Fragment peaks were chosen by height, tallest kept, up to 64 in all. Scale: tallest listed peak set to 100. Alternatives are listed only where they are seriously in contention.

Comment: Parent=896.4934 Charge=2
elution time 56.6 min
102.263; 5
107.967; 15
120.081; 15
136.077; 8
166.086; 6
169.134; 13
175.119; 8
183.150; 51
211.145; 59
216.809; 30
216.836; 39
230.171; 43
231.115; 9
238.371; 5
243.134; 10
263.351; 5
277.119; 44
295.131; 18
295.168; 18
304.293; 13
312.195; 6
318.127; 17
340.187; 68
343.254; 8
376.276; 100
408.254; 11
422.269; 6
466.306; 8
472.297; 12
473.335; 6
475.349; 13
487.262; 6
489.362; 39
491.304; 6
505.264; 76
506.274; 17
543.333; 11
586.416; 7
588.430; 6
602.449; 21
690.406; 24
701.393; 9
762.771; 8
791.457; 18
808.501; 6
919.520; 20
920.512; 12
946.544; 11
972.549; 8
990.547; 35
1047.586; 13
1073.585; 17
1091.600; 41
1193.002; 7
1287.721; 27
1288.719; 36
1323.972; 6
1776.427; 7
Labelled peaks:
166.086  y1
295.131  y2
505.264  y4
701.393  y6
343.254  b1
472.297  b2
543.333  b3
690.406  b4
791.457  b5
919.520  b6
990.547  b7
1091.600  b8
1287.721  b10
277.119  y2-H2O
487.262  y4-H2O
972.549  b7-H2O
1073.585  b8-H2O
340.187  int PLE
120.081  immonium F
230.171  intact tag
1288.719  b10 13C
Peptide: [+229.1629]-LEAFTQATPVPLEF
Match probability: 99%
Could also be: nothing close
Modified residues: a TMT 6/10/11-plex tag on the N-terminus | Formula: C82[13C]4H131N16[15N]O24 | Calculated monoisotopic mass: 1790.9657 Da | Explained intensity: 47% | Cleavages seen: 11 of 13 | Cleavage: one end was not made by the enzyme

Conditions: The sample material stems from Rattus norvegicus. Experimental condition: material: adenohypophysis; multiplexed conditions: negative control and GnRH (gonadorelin) treated. Proteolytic enzyme: trypsin. Mass spectrometer Q Exactive HF, fragmentation HCD.